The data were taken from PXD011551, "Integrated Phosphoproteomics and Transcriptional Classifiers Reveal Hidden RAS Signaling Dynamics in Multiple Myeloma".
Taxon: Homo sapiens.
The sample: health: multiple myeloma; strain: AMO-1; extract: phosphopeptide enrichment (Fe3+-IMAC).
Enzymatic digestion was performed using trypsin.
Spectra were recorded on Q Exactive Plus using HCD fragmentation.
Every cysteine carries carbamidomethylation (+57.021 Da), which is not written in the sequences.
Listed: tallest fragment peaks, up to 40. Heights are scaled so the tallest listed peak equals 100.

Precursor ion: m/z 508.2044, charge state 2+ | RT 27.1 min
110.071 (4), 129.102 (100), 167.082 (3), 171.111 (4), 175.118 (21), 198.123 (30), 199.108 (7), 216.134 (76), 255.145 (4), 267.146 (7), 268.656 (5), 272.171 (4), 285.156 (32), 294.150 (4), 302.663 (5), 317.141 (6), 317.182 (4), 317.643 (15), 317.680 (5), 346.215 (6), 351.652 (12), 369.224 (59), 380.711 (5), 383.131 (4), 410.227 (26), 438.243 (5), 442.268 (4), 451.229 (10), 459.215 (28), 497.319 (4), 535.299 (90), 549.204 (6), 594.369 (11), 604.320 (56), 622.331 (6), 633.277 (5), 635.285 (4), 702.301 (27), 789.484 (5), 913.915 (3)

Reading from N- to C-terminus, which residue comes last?
Arginine, R.

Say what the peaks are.
175.118,y1 +R
272.171,y2 +P
369.224,y3 +P
633.277,y5 +PS[Phospho]
317.141,y5^2
216.134,b2 +SK
383.131,b3 +S[Phospho]
255.145,y2-NH3
438.243,y4-H3PO4
535.299,y5-H3PO4
702.301,y6-H3PO4
351.652,y6-H3PO4^2
198.123,b2-H2O
199.108,b2-NH3
285.156,b3-H3PO4
549.204,b5-H3PO4
459.215,prec-H3PO4^2

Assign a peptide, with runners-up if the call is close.
* SKS[Phospho]PS[Phospho]PPR, near certain, 99%

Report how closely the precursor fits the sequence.
The expected m/z is 508.2041, making the error +0.6 ppm.

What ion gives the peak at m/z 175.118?
m/z 175.118, ion y1, the last residue (R), charge 1+.